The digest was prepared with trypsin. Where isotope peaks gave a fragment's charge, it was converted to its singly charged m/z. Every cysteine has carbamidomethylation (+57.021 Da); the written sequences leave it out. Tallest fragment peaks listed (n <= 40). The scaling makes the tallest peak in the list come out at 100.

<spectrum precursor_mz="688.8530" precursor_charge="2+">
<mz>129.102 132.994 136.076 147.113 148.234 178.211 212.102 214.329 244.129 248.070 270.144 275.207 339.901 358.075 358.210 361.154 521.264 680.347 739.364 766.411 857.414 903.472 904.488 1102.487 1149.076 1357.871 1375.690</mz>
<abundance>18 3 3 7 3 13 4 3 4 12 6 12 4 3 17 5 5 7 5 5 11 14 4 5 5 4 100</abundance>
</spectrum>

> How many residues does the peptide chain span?
Number of residues: 11.

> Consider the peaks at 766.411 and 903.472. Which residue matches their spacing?
The gap equals 137.061 and corresponds to histidine (H), which has a residue mass of 137.059.

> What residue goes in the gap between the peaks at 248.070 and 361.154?
Gap: 113.084 | Match: leucine or isoleucine (L/I) | Residue mass: 113.084

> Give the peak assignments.
- y1 +K, 147.113
- y2 +K, 275.207
- y6, 766.411
- y7 +H, 903.472
- b2 +SC, 248.070
- b3 +L, 361.154
- b6 +LHQ, 739.364
- b9 +FTD, 1102.487
- y1-18, 129.102
- precursor-17^2+, 680.347

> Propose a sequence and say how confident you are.
SCLLHQFTDKK (0.99)

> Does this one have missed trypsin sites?
Yes, 1: after K10.

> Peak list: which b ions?
b2, b3, b6 and b9.

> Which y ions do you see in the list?
y1, y2, y6 and y7.